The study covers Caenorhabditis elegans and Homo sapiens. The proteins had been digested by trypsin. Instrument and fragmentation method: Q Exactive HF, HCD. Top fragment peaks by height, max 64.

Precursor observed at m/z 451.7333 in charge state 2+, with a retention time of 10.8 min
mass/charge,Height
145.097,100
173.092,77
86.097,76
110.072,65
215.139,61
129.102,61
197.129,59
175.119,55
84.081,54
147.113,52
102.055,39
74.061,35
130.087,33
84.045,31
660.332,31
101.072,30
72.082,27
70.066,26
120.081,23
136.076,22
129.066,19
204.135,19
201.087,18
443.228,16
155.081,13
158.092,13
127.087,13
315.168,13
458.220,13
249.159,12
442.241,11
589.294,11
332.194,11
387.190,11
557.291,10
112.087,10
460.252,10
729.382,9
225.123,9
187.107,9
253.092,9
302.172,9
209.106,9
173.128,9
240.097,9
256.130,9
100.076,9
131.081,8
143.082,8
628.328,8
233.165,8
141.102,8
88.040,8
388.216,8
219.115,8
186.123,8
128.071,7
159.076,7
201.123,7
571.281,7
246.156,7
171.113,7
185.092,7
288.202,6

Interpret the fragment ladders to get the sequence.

For precursor m/z 451.7333 and charge 2+: neutral mass 901.452 Da.

y ions: C-terminus first, starting mass water plus a proton (19.018):
y1 147.113: +128.095 = K
y2 204.135: +57.022 = G
y3 332.194: +128.059 = Q
y4 460.252: +128.058 = Q
y5 589.294: +129.042 = E
y6 660.332: +71.038 = A
From the last y ion up to MH+: 242.13 = possibly E + L/I, or K + N

From these steps alone: {242.13}AEQQGK.

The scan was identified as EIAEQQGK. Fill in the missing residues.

Gap 242.13 -> EI (242.127)
Its calculated mass is 901.451 Da, and the precursor gives 901.452.

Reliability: 99%
Explained peaks: 84.045: imm. E-H2O, 84.081: imm. K-NH3, 86.097: imm. L/I, 101.072: imm. Q, 102.055: a1+, 129.102: y1-H2O+, 130.087: y1-NH3+, 147.113: y1+, 186.123: y2-H2O+, 187.107: y2-NH3+, 204.135: y2+, 215.139: a2+, 225.123: b2-H2O+, 315.168: y3-NH3+, 332.194: y3+, 442.241: y4-H2O+, 443.228: y4-NH3+, 460.252: y4+, 589.294: y5+, 660.332: y6+